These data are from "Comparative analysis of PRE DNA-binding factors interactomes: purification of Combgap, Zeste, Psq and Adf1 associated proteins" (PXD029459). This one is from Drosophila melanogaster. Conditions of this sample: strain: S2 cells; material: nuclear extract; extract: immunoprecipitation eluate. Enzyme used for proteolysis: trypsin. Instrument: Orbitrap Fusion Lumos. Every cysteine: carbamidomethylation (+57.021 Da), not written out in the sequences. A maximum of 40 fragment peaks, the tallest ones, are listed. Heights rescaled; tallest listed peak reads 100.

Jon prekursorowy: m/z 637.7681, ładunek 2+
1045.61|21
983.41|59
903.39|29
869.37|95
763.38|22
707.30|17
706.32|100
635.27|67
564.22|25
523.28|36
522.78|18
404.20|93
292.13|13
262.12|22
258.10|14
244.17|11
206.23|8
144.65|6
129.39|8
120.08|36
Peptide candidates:
* SGFNYAACPCK [99%]
Modified residues: only the fixed ones
Theoretical neutral mass: 1273.5220 Da
Explained intensity: 73%
Bond coverage: 6 of 10
Protein match: Molybdopterin synthase catalytic subunit (Mocs2B, Q9VBX2)
Location: 150-160
Taxon: Drosophila melanogaster
Precursor neutral mass: 1273.522 Da
Assignments: y6+ = 706.32, y7+ = 869.37, y3+ = 404.20, y5+ = 635.27, y8+ = 983.41, immonium F = 120.08, y4+ = 564.22, FN internal = 262.12, b3+ = 292.13